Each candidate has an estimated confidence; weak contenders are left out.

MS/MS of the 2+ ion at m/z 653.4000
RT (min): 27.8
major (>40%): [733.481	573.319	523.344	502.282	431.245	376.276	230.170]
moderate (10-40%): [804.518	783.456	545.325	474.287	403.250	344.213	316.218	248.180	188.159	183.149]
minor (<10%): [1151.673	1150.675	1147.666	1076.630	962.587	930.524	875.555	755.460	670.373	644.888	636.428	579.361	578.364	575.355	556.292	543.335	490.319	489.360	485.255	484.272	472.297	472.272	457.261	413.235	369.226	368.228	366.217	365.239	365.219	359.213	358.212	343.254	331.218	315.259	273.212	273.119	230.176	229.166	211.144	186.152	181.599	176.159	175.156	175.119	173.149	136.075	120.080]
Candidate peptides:
  [TMT6plex]-NSAAPIFK[TMT6plex], near certain, 99%
PTMs: a TMT 6/10/11-plex tag on the N-terminus and a TMT 6/10/11-plex tag on K8
Formula: C55[13C]8H102N12[15N]2O15
Theoretical neutral mass: 1304.7858 Da
Mass error: -0.3 ppm
Matched intensity: 78%
Backbone bonds with an ion: 7 of 7
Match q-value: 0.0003
Organism: Rattus norvegicus
What each peak is: {"whole tag": 230.17, "y(4)+": 733.48, "b(3)+": 502.28, "b(4)+": 573.32, "y(2)+": 523.34, "b(2)+": 431.25, "y(1)+": 376.28, "b(1)+": 344.21, "a(3)+": 474.29, "a(2)+": 403.25, "a(4)+": 545.33, "y(5)+": 804.52, "b(6)+": 783.46, "a(1)+": 316.22, "internal PI-CO": 183.15, "y(3)+": 636.43, "b(5)+": 670.37, "a(6)+": 755.46, "y(7)+": 962.59, "y(6)+": 875.56, "b(3)-H2O+": 484.27, "internal PI": 211.14, "b(7)+": 930.52, "b(2)-H2O+": 413.24, "precursor-NH3++": 644.89, "b(4)-NH3+": 556.29, "internal PIF": 358.21, "b(3)-NH3+": 485.26, "imm. F": 120.08}

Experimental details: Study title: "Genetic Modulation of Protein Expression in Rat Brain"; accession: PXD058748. The biological material was derived from Rattus norvegicus. Experimental condition: material: whole brain. Proteins were subjected to digestion with trypsin. Peptides were fragmented with HCD and the spectra were recorded on Orbitrap Fusion.